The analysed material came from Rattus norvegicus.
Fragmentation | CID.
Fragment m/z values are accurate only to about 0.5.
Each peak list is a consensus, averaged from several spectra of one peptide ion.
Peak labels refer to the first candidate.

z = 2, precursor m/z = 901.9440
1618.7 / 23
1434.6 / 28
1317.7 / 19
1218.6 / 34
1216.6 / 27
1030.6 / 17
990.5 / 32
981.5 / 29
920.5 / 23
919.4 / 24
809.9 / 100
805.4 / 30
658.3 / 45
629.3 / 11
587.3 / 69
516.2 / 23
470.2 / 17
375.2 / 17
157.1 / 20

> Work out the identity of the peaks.
y3 +LDK at 375.2 | y5 +PD at 587.3 | y6 +A at 658.3 | y7 +F at 805.4 | y8 +N at 919.4 | y9 +A at 990.5 | y11 +DL at 1218.6 | y13 +SE at 1434.6 | y15 +PS at 1618.7 | y15(2+) at 809.9 | b12 at 1216.6 | b10-NH3 at 981.5 | a2 at 157.1

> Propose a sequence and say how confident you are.
ALPSSEDLANFAPDLDK
P(correct): 99%

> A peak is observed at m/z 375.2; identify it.
m/z 375.2: y3, the last 3 residues (LDK), charge 1+.

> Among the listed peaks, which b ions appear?
b12.

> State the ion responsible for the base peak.
What appears at m/z 809.9 is y15(2+), namely the last 15 residues (PSSEDLANFAPDLDK), charge 2+.